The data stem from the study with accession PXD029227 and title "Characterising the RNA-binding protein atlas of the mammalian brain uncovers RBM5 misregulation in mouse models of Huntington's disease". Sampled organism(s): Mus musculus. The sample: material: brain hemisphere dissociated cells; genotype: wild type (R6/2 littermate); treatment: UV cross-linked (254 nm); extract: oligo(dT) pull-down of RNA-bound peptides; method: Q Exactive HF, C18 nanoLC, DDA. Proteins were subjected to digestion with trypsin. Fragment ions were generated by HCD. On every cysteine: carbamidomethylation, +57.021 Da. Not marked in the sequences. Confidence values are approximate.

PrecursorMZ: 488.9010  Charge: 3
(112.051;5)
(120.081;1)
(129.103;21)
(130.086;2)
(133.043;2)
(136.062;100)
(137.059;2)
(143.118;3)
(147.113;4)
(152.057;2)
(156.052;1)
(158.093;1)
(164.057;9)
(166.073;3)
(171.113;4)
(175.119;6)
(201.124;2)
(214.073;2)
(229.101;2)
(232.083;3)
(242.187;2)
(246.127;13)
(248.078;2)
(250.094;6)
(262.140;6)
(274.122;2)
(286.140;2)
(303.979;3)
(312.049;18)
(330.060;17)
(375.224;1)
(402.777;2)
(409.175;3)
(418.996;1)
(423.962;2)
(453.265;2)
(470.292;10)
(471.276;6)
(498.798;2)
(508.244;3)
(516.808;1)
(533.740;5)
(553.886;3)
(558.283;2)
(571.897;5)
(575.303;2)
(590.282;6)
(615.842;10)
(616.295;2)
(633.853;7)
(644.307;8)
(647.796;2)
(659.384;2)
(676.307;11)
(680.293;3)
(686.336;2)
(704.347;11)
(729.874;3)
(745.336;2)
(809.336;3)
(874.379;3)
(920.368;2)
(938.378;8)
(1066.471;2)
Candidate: LGDLKEEGDVM[+15.9949]DK (confidence 99%)
Modifications: oxidation on M11; Molecular formula: C60H101N15O25S; Precursor mass error: -0.1 ppm; Intensity explained: 28%; Cleavages seen: 11 of 12; Source protein: Pumilio homolog 1 (Pum1, Q80U78); Taxon: Mus musculus; Neutral mass: 1463.681 Da; Order not shown by the fragments: G8-D9
Annotation: 129.10 is y1-H2O | 130.09 is y1-NH3 | 143.12 is a2 | 147.11 is y1 | 171.11 is b2 | 262.14 is y2 | 286.14 is b3 | 409.18 is y3 | 508.24 is y4 | 533.74 is y9++ | 558.28 is y10-CH4SO++ | 590.28 is y10++ | 616.30 is y6-CH4SO | 644.31 is y12-CH4SO++ | 647.80 is y11++ | 676.31 is y12++ | 680.29 is y6 | 745.34 is y7-CH4SO | 809.34 is y7 | 874.38 is y8-CH4SO | 920.37 is y8-H2O | 938.38 is y8 | 1066.47 is y9